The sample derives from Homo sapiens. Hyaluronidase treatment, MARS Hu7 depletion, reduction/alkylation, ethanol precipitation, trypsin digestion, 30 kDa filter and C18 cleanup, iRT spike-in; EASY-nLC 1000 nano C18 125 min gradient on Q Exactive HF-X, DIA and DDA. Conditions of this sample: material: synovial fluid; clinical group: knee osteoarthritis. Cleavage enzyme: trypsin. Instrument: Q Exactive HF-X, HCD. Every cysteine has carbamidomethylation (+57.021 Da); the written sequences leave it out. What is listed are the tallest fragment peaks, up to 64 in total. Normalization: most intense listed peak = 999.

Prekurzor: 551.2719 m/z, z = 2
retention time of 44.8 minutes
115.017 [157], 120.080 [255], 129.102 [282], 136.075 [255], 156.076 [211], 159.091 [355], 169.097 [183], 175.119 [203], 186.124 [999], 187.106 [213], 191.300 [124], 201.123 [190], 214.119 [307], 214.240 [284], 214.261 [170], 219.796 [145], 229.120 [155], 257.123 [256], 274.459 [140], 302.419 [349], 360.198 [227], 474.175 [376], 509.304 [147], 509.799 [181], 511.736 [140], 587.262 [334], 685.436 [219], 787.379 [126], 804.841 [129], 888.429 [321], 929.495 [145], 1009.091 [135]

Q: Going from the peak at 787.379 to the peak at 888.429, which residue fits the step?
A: Delta = 101.050; match: threonine (T) (residue mass 101.048).

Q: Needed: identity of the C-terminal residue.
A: Histidine, written H.

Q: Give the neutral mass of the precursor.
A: In daltons, 1100.529, from (m/z − 1.00728) × 2.

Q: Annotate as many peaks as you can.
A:
y1: 156.076
y2: 257.123
y4: 474.175
y5: 587.262
y7: 787.379
y8: 888.429
b2: 214.119
a2: 186.124

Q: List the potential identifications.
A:
- NVTSLLGCTH: very high